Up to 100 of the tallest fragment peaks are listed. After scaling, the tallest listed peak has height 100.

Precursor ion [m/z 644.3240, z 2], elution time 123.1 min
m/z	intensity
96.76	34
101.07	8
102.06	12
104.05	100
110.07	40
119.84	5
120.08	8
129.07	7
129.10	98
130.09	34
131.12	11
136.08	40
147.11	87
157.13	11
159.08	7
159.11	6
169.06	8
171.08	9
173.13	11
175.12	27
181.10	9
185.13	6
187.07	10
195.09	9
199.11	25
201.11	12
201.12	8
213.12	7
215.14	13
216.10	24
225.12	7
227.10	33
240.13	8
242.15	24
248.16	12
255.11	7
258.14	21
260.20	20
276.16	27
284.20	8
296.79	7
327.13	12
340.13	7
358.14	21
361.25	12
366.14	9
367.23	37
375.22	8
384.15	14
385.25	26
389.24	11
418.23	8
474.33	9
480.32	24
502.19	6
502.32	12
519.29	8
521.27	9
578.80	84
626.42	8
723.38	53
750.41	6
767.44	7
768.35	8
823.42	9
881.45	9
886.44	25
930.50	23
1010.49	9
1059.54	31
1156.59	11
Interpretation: MPEYQHLLEK
Chance of being right: 99%
Chemical formula: C58H90N14O17S
Theoretical neutral mass: 1286.6329 Da
Precursor mass error: +0.4 ppm
Share of listed intensity explained: 56%
Bonds covered: 8 of 9
Protein match: Transaldolase (TRIADDRAFT_38460, B3SBL6)
Position in protein: 45-54
Observed mass: 1286.633 Da
Peak labels: immonium M at 104.05; y1-H2O at 129.10; y1 at 147.11; y9(2+) at 578.80; immonium H at 110.07; immonium Y at 136.08; y1-NH3 at 130.09; int PE at 227.10; y8 at 1059.54; y2 at 276.16; int PE-CO at 199.11; y7 at 930.50; y2-H2O at 258.14; b3 at 358.14; immonium E at 102.06; y4 at 502.32; a2 at 201.11; y9 at 1156.59; y3 at 389.24; y8-H2O(2+) at 521.27; y6-H2O(2+) at 375.22; immonium Q at 101.07; y6 at 767.44; b3-H2O at 340.13; y6-NH3 at 750.41

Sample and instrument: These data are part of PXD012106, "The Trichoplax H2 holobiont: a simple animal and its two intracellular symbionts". The sample analysed here came from Trichoplax sp. H2. Conditions of this sample: material: whole animals. For digestion, trypsin was used. Note that the data were acquired on Q Exactive with HCD fragmentation.